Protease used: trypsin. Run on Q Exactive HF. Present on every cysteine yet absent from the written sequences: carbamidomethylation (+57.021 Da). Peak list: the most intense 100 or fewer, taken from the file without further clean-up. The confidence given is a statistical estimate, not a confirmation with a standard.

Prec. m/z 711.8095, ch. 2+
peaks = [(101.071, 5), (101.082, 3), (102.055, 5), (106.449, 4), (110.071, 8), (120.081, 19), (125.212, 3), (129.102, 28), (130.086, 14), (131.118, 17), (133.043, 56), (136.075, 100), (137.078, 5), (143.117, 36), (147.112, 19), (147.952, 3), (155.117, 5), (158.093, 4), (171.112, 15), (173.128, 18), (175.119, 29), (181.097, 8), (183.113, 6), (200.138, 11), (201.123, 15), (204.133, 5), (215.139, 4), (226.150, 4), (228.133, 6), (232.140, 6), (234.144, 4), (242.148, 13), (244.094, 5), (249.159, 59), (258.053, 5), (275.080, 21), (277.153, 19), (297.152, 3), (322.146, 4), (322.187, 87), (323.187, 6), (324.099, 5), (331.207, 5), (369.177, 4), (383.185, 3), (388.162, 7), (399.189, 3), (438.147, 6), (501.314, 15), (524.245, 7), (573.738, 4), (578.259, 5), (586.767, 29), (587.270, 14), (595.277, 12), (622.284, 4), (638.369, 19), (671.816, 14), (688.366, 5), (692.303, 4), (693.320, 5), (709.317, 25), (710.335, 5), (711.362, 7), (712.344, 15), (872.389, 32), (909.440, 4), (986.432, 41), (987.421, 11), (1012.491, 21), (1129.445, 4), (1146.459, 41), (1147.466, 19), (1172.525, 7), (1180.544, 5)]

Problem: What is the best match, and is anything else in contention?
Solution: IYCNYNASDFR
Probability correct: 99%

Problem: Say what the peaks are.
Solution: 120.081 F immonium | 133.043 C(cam) immonium | 136.075 Y immonium | 137.078 Y immonium M+1 | 158.093 y1-NH3 | 175.119 y1 | 249.159 a2 | 275.080 int. CN | 277.153 b2 | 322.187 y2 | 323.187 y2 M+1 | 324.099 int. YC | 438.147 int. YCN | 524.245 y4 | 573.738 y9²⁺ | 578.259 y5-NH3 | 595.277 y5 | 692.303 y6-NH3 | 709.317 y6 | 872.389 y7 | 1129.445 y9-NH3 | 1146.459 y9 | 1147.466 y9 M+1

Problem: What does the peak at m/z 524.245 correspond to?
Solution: For m/z 524.245, the assignment is y4: the last 4 residues (SDFR), charge 1+.

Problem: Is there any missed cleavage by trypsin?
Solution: None.